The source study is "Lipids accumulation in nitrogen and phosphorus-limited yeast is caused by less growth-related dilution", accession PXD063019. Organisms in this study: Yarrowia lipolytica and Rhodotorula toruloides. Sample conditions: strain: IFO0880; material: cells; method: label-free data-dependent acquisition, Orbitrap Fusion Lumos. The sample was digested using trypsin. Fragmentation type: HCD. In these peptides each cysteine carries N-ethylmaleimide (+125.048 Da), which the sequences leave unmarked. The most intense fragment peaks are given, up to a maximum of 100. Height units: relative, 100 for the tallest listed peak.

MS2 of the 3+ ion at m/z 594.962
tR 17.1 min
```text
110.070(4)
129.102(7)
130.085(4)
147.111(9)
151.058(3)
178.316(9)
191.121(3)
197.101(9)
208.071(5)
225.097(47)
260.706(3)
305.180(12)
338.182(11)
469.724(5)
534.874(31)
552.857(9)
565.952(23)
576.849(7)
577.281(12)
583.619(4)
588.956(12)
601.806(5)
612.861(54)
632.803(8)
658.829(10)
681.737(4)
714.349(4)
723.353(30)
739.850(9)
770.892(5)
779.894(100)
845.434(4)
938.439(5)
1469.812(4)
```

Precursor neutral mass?
Applying (m/z − 1.00728) × 3 yields 1781.864 Da.

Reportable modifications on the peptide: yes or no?
The answer is no.

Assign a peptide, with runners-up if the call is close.
SHLENSRNPTQVDSAK (very high)

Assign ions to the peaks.
147.111: y1, 305.180: y3, 845.434: y8, 601.806: y11^2, 658.829: y12^2, 723.353: y13^2, 779.894: y14^2, 565.952: y15^3, 225.097: b2, 338.182: b3, 938.439: b8, 469.724: b8^2, 632.803: b11^2, 739.850: b13^2, 129.102: y1-H2O, 130.085: y1-NH3, 714.349: y13-H2O^2, 770.892: y14-H2O^2, 197.101: a2, 588.956: precursor-H2O^3, 110.070: immonium H